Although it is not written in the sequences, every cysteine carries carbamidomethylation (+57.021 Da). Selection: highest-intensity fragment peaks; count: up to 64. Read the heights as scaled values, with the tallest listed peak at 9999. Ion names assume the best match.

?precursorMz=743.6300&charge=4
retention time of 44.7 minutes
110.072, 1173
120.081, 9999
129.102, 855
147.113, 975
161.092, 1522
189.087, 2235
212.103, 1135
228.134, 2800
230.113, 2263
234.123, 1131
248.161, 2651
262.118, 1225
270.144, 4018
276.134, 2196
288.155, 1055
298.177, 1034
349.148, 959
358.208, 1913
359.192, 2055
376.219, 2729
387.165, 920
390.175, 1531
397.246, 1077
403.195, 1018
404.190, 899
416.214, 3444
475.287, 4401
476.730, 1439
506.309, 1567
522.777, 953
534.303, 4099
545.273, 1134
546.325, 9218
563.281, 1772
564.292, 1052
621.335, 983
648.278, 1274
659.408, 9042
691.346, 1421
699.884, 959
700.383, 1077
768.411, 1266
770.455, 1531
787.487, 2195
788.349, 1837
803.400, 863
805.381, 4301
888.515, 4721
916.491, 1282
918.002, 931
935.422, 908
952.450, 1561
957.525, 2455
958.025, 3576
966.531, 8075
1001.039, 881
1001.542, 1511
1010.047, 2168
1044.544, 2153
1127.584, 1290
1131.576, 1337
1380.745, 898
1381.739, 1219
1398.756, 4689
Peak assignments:
  147.11 y1
  248.16 y2
  376.22 y3
  475.29 y4
  546.33 y5
  659.41 y6
  888.52 y8
  1398.76 y13
  699.88 y13(2+)
  768.41 y14(2+)
  918.00 y17(2+)
  966.53 y18(2+)
  1010.05 y19(2+)
  189.09 b2
  288.16 b3
  416.21 b4
  563.28 b5
  691.35 b6
  805.38 b7
  952.45 b8
  129.10 y1-18
  358.21 y3-18
  359.19 y3-17
  1380.75 y13-18
  1381.74 y13-17
  957.53 y18-18(2+)
  958.03 y18-17(2+)
  1001.04 y19-18(2+)
  1001.54 y19-17(2+)
  270.14 b3-18
  545.27 b5-18
  935.42 b8-17
  161.09 a2
  212.10 internal-QT-18
  228.13 internal-VQ
  230.11 internal-QT
  234.12 internal-NF-28
  262.12 internal-NF
  276.13 internal-QF
  298.18 internal-PTV
  349.15 internal-NFS
  390.18 internal-FQN
  397.25 internal-PTVV
  404.19 internal-QFQ
  534.30 internal-PTVVH
  110.07 imm H
  120.08 imm F
  700.38 y13(2+)+i
Suggested sequence: TSVQFQNFSPTVVHPGDLQTQLAVQTK isolated at M+1 (confidence 0.90)
Molecular formula: C132H208N36O42
Intensity explained: 85%
Cleavages seen: 18 of 26
Protein match: AP-2 complex subunit alpha-1 (AP2A1, O95782)
Taxon: Homo sapiens
Stretches of unproven order: T1-S2, T11-V13, P15-Q19, T20-Q21

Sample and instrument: The sample derives from Homo sapiens. Protease: trypsin. Acquired with HCD fragmentation.